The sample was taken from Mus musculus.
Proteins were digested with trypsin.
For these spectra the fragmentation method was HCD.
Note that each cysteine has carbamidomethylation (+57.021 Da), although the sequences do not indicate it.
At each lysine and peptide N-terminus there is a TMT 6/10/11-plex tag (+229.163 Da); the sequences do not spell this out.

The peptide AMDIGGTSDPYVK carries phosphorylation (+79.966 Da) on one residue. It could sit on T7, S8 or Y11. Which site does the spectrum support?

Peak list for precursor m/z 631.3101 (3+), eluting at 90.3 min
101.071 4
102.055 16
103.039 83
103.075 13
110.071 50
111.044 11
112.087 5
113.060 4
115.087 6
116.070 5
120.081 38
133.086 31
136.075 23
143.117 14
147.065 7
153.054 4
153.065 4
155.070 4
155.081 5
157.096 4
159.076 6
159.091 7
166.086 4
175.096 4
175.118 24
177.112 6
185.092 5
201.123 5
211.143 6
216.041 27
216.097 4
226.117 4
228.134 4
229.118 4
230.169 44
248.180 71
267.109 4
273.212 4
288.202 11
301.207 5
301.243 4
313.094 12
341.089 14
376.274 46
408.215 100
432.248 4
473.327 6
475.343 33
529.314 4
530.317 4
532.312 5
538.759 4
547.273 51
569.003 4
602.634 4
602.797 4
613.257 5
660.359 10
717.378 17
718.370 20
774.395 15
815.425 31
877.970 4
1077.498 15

Modification at Y11 explains y4++ at 408.215, y3+ at 718.370 and y4+ at 815.425; modification at S8 does not. Judged by y4++ at 408.215, y3+ at 718.370 and y4+ at 815.425, the fit is to Y11 and not to T7. Y11 is the site: AMDIGGTSDPY[+79.9663]VK.

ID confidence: very high, 99%
Ions assigned: [(136.08, "Y immonium"), (216.04, "Y(ph) immonium"), (216.10, "internal GGT"), (228.13, "internal IGG"), (230.17, "intact tag"), (273.21, "a1+"), (301.21, "b1+"), (376.27, "y1+"), (408.22, "y4++"), (432.25, "b2+"), (475.34, "y2+"), (547.27, "b3+"), (660.36, "b4+"), (717.38, "b5+"), (718.37, "y3+"), (774.40, "b6+"), (815.43, "y4+"), (1077.50, "b9+")]